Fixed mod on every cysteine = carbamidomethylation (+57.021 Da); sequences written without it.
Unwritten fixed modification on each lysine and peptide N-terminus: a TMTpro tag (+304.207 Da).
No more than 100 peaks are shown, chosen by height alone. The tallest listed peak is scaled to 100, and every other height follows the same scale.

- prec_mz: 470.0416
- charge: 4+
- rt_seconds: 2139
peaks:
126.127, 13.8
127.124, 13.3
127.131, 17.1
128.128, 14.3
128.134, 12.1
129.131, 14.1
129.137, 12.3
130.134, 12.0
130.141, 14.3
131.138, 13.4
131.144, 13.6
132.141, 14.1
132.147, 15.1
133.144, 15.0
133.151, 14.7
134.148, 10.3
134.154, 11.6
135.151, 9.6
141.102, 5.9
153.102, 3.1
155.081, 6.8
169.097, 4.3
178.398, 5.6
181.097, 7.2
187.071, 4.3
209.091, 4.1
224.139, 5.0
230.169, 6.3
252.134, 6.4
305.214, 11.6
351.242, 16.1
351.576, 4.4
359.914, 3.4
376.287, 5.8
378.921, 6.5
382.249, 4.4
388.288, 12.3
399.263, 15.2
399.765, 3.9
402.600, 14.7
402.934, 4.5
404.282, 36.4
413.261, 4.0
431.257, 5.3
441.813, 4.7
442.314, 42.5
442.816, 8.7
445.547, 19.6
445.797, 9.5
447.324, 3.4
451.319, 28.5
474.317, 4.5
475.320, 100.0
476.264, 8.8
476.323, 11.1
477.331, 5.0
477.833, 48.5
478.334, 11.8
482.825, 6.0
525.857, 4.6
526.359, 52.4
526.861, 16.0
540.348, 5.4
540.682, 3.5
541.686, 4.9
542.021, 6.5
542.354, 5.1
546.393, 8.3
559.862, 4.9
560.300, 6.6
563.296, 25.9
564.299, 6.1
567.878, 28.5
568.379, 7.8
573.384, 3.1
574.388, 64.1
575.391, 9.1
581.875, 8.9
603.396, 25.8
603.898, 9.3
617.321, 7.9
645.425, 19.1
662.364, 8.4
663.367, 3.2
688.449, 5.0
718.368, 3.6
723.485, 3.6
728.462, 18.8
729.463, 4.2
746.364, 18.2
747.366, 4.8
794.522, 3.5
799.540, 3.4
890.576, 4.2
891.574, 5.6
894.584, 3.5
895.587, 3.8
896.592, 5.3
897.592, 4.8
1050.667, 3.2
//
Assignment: VAVAT[Phospho]PAKK
Chance of being right: 99%
Alternative assignments: none in contention
Molecular formula: C64[13C]21H149N14[15N]6O23P
Theoretical neutral mass: 1876.1369 Da
Precursor error: +0.2 ppm
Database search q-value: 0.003
From protein: Nucleolin (NCL, P19338)
Taxon: Homo sapiens
Order not shown by the fragments: none
Peak labels:
  126.127 reporter
  127.124 reporter
  127.131 reporter
  128.128 reporter
  128.134 reporter
  129.131 reporter
  129.137 reporter
  130.134 reporter
  130.141 reporter
  131.138 reporter
  131.144 reporter
  132.141 reporter
  132.147 reporter
  133.144 reporter
  133.151 reporter
  134.148 reporter
  134.154 reporter
  135.151 reporter
  141.102 int. PA-CO
  169.097 int. PA
  305.214 cleaved tag
  351.242 y(4)+++
  351.576 y(4)+++ M+1
  376.287 a(1)
  404.282 b(1)
  442.314 y(2)++
  442.816 y(2)++ M+1
  445.547 p-H3PO4++++
  445.797 p-H3PO4++++ M+1
  447.324 a(2)
  451.319 y(1)
  475.320 b(2)
  476.323 b(2) M+1
  477.331 b(2) M+2
  477.833 y(3)++
  478.334 y(3)++ M+1
  526.359 y(4)++
  526.861 y(4)++ M+1
  546.393 a(3)
  567.878 y(5)-H3PO4++
  568.379 y(5)-H3PO4++ M+1
  574.388 b(3)
  575.391 b(3) M+1
  603.396 y(6)-H3PO4++
  603.898 y(6)-H3PO4++ M+1
  645.425 b(4)
  688.449 y(8)-H3PO4++
  728.462 b(5)-H3PO4
  729.463 b(5)-H3PO4 M+1

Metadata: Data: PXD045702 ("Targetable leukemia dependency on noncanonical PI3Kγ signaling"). Species of origin: Homo sapiens. Recorded for this sample: extract: phosphopeptide enrichment (Fe-NTA). Cleavage enzyme: trypsin. Spectra from Orbitrap Fusion Lumos, fragmentation method HCD.